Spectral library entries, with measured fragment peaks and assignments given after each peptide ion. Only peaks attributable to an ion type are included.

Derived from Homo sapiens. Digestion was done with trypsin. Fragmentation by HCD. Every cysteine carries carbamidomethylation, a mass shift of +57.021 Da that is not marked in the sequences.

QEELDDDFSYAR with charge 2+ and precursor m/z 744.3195
120.081|34 = F immonium
136.077|47 = Y immonium
175.119|333 = y1+
230.114|119 = a2+
240.098|262 = b2-H2O+
241.082|664 = b2-NH3+
246.157|288 = y2+
258.110|132 = b2+
369.142|113 = b3-H2O+
370.125|649 = b3-NH3+
387.152|73 = b3+
409.222|334 = y3+
482.227|79 = b4-H2O+
483.216|121 = b4-NH3+
496.252|562 = y4+
597.254|343 = b5-H2O+
643.319|668 = y5+
712.286|71 = b6-H2O+
735.314|134 = precursor-H2O++
758.352|538 = y6+
827.310|118 = b7-H2O+
873.373|697 = y7+
988.404|1000 = y8+
1101.496|356 = y9+
1230.527|280 = y10+
1231.534|376 = y10+ 13C
Estimated confidence: 99%

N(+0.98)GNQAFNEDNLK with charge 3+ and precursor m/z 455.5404
101.071|39 = Q immonium
102.055|64 = E immonium
120.081|1000 = F immonium
129.102|125 = y1-H2O+
130.086|50 = y1-NH3+
147.113|117 = y1+
173.056|41 = b2+
226.082|49 = internal NE-H2O
243.109|23 = internal NQ
244.093|56 = internal NE
260.196|46 = y2+
269.088|24 = b3-H2O+
287.098|124 = b3+
341.108|51 = internal NED-H2O
357.213|40 = y3-NH3+
359.120|36 = internal NED
374.238|54 = y3+
398.131|76 = b4-NH3+
415.157|137 = b4+
469.168|64 = b5-NH3+
473.163|19 = internal NEDN
486.193|57 = b5+
489.268|66 = y4+
618.309|42 = y5+
715.327|72 = y6-NH3+
732.353|121 = y6+
862.394|43 = y7-NH3+
Estimated confidence: 98%

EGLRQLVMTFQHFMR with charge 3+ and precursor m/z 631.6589
110.072|173 = H immonium
120.081|346 = F immonium
175.119|221 = y1+
215.085|47 = internal MT-H2O
233.096|33 = internal MT
285.134|49 = internal HF
295.648|404 = y4++
306.159|76 = y2+
340.201|43 = b6-H2O++
349.202|66 = b6++
351.166|83 = y5-NH3++
389.734|63 = b7-H2O++
398.738|170 = b7++
433.209|157 = y6++
438.245|65 = b4-H2O+
453.227|467 = y3+
483.735|192 = y7++
505.778|166 = b9-H2O++
549.256|83 = y8++
566.308|183 = b5-H2O+
584.318|212 = b5+
590.287|800 = y4+
625.659|320 = precursor-H2O+++
669.403|161 = a6+
679.383|80 = b6-H2O+
697.398|638 = b6+
701.320|246 = y5-NH3+
718.347|544 = y5+
768.472|198 = a7+
796.467|1000 = b7+
865.414|409 = y6+
882.462|52 = y14++
899.515|156 = a8+
927.508|324 = b8+
966.469|507 = y7+
1010.544|210 = b9-H2O+
1028.560|240 = b9+
1097.511|384 = y8+
1175.630|90 = b10+
1303.683|145 = b11+
Estimated confidence: 99%

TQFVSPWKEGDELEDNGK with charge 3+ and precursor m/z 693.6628
101.071|78 = Q immonium
102.055|125 = E immonium
120.081|353 = F immonium
129.102|416 = y1-H2O+
130.086|95 = y1-NH3+
147.113|156 = y1+
157.097|110 = internal SP-CO
159.092|236 = W immonium
185.092|115 = internal SP
187.108|65 = y2-NH3+
202.119|70 = a2+
204.134|162 = y2+
212.103|123 = b2-H2O+
213.087|81 = b2-NH3+
219.149|197 = internal FV-CO
230.113|1000 = b2+
247.144|112 = internal FV
256.144|136 = internal PW-CO
284.139|232 = internal PW
301.151|76 = y3-NH3+
315.181|58 = internal WK
318.177|218 = y3+
371.171|68 = internal SPW
377.182|223 = b3+
412.235|99 = internal PWK
433.204|156 = y4+
562.246|149 = y5+
675.330|124 = y6+
710.323|85 = y12++
758.849|244 = y13++
793.362|58 = y14-H2O++
793.859|67 = y14-NH3++
802.365|260 = y14++
804.369|99 = y7+
925.430|84 = y16++
976.420|198 = y9+
1087.451|87 = y10-H2O+
1105.463|251 = y10+
1233.560|195 = y11+
1516.695|70 = y13+
Estimated confidence: 99%

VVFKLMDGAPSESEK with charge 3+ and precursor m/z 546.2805
120.081|84 = F immonium
129.102|425 = y1-H2O+
130.087|46 = y1-NH3+
147.113|85 = y1+
157.097|44 = internal PS-CO
171.149|574 = a2+
185.092|30 = internal PS
199.071|22 = internal SE-H2O
199.144|172 = b2+
217.082|48 = internal SE
258.146|49 = y2-H2O+
276.172|160 = internal FK
296.125|73 = internal PSE-H2O
314.136|68 = internal PSE
338.661|609 = y6++
363.187|194 = y3+
375.130|16 = internal MDGA
389.254|99 = internal FKL
401.168|30 = internal PSES
474.218|70 = y4-H2O+
488.323|25 = internal VFKL
492.227|89 = y4+
530.211|68 = internal PSESE
561.257|26 = y5-H2O+
579.262|317 = y5+
646.313|87 = y12++
658.307|83 = y6-H2O+
676.314|1000 = y6+
719.847|122 = y13++
747.359|26 = y7+
769.388|29 = y14++
804.370|165 = y8+
890.483|75 = b8+
919.399|135 = y9+
1032.433|19 = y10-H2O+
1050.439|168 = y10+
1145.512|16 = y11-H2O+
1163.527|189 = y11+
Estimated confidence: 99%

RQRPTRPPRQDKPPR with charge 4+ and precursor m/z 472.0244
112.087|49 = R-NH3 immonium
157.109|63 = y1-H2O+
175.119|87 = y1+
221.138|52 = b3++
369.225|85 = y3+
389.725|17 = b6-NH3++
398.238|45 = b6++
425.251|35 = b10+++
463.592|308 = b11+++
467.522|165 = precursor-H2O++++
467.768|1000 = precursor-NH3++++
468.018|889 = precursor-NH3++++ 13C
497.320|344 = y4+
506.291|34 = b12+++
545.810|69 = y9++
570.994|16 = b14+++
576.999|52 = y14+++
714.399|17 = y12-NH3++
740.403|31 = y6+
Estimated confidence: 99%